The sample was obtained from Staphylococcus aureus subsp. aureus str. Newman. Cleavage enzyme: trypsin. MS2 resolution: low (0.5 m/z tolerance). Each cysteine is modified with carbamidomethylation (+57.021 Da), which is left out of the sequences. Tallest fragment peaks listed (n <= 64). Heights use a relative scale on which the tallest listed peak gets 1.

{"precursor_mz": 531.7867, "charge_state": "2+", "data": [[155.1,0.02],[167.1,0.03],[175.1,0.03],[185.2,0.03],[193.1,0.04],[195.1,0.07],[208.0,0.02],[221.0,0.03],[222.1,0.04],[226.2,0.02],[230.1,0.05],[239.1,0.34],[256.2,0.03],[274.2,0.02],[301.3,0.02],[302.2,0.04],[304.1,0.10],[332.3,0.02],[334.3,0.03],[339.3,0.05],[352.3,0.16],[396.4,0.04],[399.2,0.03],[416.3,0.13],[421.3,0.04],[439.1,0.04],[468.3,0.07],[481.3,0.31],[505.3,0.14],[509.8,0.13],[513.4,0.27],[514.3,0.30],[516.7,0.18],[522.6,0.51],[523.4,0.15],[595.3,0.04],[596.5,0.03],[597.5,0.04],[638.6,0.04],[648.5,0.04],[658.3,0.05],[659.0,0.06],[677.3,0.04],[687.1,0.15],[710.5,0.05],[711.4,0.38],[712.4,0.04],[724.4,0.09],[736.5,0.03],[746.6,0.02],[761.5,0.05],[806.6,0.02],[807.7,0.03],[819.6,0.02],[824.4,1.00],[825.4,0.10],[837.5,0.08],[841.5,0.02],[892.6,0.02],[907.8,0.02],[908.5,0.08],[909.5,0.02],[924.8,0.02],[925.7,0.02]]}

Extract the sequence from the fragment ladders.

Precursor: m/z 531.7867; charge: 2+; neutral mass: 1061.559 Da.

y ladder (C-terminus first), start = water + proton (19.018):
y(n) 155.1: +136.1 = an unresolved gap
y(n) 226.2: +71.1 = A
y(n) 339.3: +113.1 = L/I
y(n) 468.3: +129.0 = E
y(n) 597.5: +129.2 = E
y(n) 711.4: +113.9 = N
y(n) 824.4: +113.0 = L/I
Remainder from the last y ion to MH+: 238.2 = a gap that may be H + T (this step gives no order)

b ions read from the N-terminal end; the starting point is a proton (1.007):
b2 239.1: +238.1 = a gap that may be H + T (this step gives no order)
b3 352.3: +113.2 = L/I
b5 595.3: +243.0 = a gap that may be D + K/Q, or E + N, or G + W, or R + S (this step gives no order)
b6 724.4: +129.1 = E
b7 837.5: +113.1 = L/I
b8 908.5: +71.0 = A
Difference between MH+ less water and the last b ion: 136.1 = an unresolved gap

That gives [238.1]LNEELA[136.1]; these steps do not settle the rest. Leu and Ile weigh the same, so both are written L.

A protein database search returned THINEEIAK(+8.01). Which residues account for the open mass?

The gap of 238.1 is TH, calculated 238.107.
The gap of 136.1 is K(+8.01), calculated 136.109.
Its calculated mass is 1061.560 Da, and the precursor gives 1061.559.

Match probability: 99%
Matched peaks:
m/z 155.1: y1
m/z 226.2: y2
m/z 239.1: b2
m/z 334.3: b3-H2O
m/z 339.3: y3
m/z 352.3: b3
m/z 468.3: y4
m/z 481.3: y8++
m/z 522.6: prec-H2O++
m/z 595.3: b5
m/z 597.5: y5
m/z 711.4: y6
m/z 712.4: y6 13C
m/z 724.4: b6
m/z 806.6: y7-H2O
m/z 824.4: y7
m/z 825.4: y7 13C
m/z 837.5: b7
m/z 908.5: b8
m/z 909.5: b8 13C